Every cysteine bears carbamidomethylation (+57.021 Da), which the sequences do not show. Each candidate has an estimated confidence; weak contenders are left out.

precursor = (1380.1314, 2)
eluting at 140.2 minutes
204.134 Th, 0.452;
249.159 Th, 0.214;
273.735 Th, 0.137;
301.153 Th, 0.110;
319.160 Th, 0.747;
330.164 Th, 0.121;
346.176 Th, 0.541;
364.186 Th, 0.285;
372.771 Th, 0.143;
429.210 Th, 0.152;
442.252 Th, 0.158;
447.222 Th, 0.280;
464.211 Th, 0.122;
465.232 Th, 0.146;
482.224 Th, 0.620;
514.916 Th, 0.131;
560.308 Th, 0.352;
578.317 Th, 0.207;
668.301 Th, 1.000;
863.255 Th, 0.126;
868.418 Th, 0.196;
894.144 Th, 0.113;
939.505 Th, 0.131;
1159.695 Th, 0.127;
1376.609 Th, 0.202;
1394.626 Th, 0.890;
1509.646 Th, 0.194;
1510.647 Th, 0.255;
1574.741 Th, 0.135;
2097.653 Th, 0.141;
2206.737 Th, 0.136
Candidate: LSYITLDTDDIDPEGNETVWYN(deam)GK - 85%
Modifications: deamidation on N22
Monoisotopic mass: 2758.2498 Da
Error: -0.5 ppm
Intensity explained: 75%
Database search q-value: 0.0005
Protein match: Dimethylglycine dehydrogenase, mitochondrial (DMGDH, A0A671VKX2)
Taxon: Sparus aurata
Annotation: 204.134 (y2), 301.153 (y3-H2O), 319.160 (y3), 330.164 (int TLD), 346.176 (b3-H2O), 364.186 (b3), 464.211 (y4-H2O), 465.232 (int SYIT), 482.224 (y4), 560.308 (b5-H2O), 578.317 (b5), 668.301 (y5), 868.418 (y7), 1376.609 (y12-H2O), 1394.626 (y12), 1509.646 (y13), 1510.647 (y13 13C)

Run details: Species sampled: Sparus aurata. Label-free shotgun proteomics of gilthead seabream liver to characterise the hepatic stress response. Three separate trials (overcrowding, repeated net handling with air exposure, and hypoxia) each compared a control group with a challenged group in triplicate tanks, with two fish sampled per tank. Conditions of this sample: material: liver; trial: hypoxia; time: 48 h. Proteins were proteolysed with trypsin. The peptides were measured on Q Exactive.